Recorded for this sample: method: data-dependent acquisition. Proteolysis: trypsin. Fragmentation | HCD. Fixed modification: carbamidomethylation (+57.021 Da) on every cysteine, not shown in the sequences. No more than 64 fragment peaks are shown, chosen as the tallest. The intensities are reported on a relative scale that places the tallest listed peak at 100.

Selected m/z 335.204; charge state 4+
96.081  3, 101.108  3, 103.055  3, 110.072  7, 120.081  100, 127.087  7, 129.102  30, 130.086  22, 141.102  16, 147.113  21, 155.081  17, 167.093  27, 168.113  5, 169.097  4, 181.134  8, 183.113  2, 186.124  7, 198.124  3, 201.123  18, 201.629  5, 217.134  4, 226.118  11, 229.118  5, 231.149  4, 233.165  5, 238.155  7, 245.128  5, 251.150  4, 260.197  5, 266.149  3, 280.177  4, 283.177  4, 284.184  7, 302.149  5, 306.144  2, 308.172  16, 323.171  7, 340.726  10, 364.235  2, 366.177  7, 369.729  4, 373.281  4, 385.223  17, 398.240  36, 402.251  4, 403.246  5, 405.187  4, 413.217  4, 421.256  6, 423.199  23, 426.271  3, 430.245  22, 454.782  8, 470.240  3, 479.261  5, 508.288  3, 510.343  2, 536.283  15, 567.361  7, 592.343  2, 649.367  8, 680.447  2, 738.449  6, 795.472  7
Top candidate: unassigned